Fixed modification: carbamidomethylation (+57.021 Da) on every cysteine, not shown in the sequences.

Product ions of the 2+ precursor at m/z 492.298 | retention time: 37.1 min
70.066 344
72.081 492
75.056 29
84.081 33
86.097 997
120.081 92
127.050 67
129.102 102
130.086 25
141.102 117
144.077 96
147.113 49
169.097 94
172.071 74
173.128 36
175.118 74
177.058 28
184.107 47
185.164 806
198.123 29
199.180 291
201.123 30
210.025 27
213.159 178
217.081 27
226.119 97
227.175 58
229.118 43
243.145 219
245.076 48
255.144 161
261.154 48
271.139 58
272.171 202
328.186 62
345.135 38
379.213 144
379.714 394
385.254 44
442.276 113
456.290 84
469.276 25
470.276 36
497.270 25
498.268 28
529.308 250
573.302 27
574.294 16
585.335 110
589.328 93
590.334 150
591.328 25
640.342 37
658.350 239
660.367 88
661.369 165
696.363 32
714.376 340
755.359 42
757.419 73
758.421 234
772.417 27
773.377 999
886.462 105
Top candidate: LIPAGTGINK (99%)
Modifications: none | Calculated monoisotopic mass: 982.5811 Da | Intensity explained: 29% | Bonds covered: 5 of 9 | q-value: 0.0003 | Protein match: DNA-directed RNA polymerase subunit beta' (rpoC, A0A9R0U633) | Location: 1242-1251
Fragment matches:
70.066  P immonium
84.081  K-NH3 immonium
86.097  L/I immonium
129.102  y1-H2O
130.086  y1-NH3
147.113  y1
199.180  a2
226.119  int. PAG
227.175  b2
243.145  y2-H2O
261.154  y2
379.213  y8++
497.270  int. PAGTGI
589.328  y6
660.367  y7
757.419  y8
Probable co-eluting peptide: VIDESGIPR (2+), giving y1 175.118, b2 213.159, y2 272.171, b3 328.186, y3 385.254, y4 442.276, y5 529.308, y6 658.350, y7 773.377, y8 886.462

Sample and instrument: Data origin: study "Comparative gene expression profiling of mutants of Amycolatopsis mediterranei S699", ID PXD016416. Organism(s): Amycolatopsis mediterranei S699. Cells lysed in SDS/DTT buffer with heat-freeze cycles and bead beating, acetone/TCA precipitation, trypsin digestion (in-solution or in-gel), nanoLC C18 reversed-phase with data-dependent MS/MS on an Orbitrap. Sample conditions: material: cells. Protease for the digest: trypsin. Measured on Q Exactive.